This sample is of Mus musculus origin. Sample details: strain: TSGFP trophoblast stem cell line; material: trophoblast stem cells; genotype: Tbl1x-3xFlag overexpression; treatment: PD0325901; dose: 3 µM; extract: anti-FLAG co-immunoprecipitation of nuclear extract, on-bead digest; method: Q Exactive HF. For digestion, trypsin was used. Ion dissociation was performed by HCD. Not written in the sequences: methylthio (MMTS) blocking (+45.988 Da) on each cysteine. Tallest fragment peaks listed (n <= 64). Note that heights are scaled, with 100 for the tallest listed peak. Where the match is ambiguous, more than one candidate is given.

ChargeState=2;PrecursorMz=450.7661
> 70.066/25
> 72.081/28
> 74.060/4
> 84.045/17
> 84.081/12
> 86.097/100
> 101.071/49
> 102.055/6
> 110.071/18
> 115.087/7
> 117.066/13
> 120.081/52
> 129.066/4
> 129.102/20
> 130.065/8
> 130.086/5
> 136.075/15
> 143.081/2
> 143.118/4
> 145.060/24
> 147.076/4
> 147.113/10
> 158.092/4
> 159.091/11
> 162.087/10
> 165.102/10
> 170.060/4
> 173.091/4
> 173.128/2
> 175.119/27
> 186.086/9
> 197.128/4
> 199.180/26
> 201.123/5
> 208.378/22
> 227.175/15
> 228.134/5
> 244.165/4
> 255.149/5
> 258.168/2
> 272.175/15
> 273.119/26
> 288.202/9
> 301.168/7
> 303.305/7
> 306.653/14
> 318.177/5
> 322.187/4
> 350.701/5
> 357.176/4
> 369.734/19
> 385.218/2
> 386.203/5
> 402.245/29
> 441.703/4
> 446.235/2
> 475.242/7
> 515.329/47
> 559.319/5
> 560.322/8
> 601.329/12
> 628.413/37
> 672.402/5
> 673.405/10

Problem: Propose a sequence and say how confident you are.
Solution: SGQLINLR, almost certain, 99%

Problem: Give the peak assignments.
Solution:
* 86.097 = Imm-L/I
* 101.071 = Imm-Q
* 515.329 = y4
* 628.413 = y5
* 402.245 = y3
* 175.119 = y1
* 273.119 = b3
* 145.060 = b2
* 84.045 = Imm-Q-NH3
* 117.066 = a2
* 288.202 = y2
* 386.203 = b4
* 158.092 = y1-NH3
* 385.218 = y3-NH3
* 258.168 = y4²⁺

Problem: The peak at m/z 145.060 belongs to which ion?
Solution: The m/z 145.060 peak is b2, meaning the first 2 residues (SG), charge 1+.

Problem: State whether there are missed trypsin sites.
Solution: None.

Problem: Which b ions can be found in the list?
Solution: b2, b3 and b4.

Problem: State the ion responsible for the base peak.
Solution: At m/z 86.097: Imm-L/I, corresponding to the immonium ion of leucine or isoleucine.